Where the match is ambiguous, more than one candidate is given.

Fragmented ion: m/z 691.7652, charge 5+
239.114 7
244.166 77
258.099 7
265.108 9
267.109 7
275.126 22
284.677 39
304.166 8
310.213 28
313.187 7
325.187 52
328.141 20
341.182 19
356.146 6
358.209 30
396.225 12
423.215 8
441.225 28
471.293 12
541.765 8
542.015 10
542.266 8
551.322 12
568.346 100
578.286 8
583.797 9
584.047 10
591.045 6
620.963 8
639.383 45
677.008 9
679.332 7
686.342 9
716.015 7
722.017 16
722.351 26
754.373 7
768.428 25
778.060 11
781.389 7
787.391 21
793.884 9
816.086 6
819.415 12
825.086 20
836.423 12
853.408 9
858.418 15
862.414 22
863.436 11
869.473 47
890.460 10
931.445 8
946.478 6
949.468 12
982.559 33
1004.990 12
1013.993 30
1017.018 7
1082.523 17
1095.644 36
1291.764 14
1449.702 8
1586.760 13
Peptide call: IW[+3.9949]HHTFYNELRVAPEEHPVLLTEAPLNPK 0.85; something else 0.15
Mass error: +1.8 ppm
Backbone bonds with an ion: 18 of 28
Source protein: Beta actin (A4D0I0)
Location: 85-113
Observed mass: 3453.790 Da
Fragment annotation:
* 568.35 = y5
* 244.17 = y2
* 325.19 = int(PLN)
* 869.47 = y8
* 639.38 = y6
* 284.68 = y5^2
* 1095.64 = y10
* 982.56 = y9
* 358.21 = y3
* 1013.99 = b16^2
* 441.23 = b3
* 310.21 = int(PVL)
* 722.35 = b17^3 iso1
* 768.43 = y7
* 275.13 = int(HH)
* 787.39 = b19^3
* 328.14 = int(W[+3.9949]H)
* 825.09 = b20^3
* 341.18 = y3-17
* 1082.52 = b17^2
* 722.02 = b17^3
* 1291.76 = y12
* 949.47 = b15^2
* 471.29 = y4
* 396.23 = int(APLN)
* 551.32 = y5-17
* 1004.99 = b16-18^2
* 836.42 = b13^2
* 423.22 = b3-18
* 578.29 = b4
* 304.17 = b2
* 754.37 = b18^3
* 679.33 = b5
* 239.11 = int(HT)
* 267.11 = int(EH)
* 356.15 = int(PEE)

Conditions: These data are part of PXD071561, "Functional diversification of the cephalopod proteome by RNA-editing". Sampled organism(s): Doryteuthis pealeii. For digestion, trypsin was used. These are HCD spectra acquired on Orbitrap Exploris 480.